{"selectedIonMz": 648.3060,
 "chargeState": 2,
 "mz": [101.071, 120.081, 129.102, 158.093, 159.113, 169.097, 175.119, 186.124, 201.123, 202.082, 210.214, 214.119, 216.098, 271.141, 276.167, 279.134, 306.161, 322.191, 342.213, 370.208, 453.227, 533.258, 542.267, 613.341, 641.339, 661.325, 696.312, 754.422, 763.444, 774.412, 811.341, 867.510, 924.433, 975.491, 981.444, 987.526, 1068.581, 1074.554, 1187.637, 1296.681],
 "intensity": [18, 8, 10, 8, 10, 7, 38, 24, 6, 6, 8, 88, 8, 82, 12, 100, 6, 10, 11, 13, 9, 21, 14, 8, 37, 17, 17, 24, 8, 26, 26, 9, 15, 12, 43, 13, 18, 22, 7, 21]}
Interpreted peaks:
- 175.119: y1 +R
- 306.161: y2 +M
- 453.227: y3 +F
- 696.312: y5 +NE
- 811.341: y6 +D
- 924.433: y7 +I
- 981.444: y8 +G
- 158.093: y1-17
- 169.097: b2-18
- 159.113: a2
- 101.071: Imm-Q
- 120.081: Imm-F
ID: VSQGIDNEFMR, secure, 99%
Explained intensity: 24%
Backbone bonds with an ion: 7 of 10
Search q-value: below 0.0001
Source protein: Lactate utilization protein B (lutB, O07021)
Species: Bacillus subtilis

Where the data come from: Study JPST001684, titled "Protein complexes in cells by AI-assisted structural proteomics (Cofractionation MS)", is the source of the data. This sample is of Bacillus subtilis subsp. subtilis str. 168 origin. The sample: strain: 168. The proteins were cleaved with trypsin. Mass spectrometer: Q Exactive.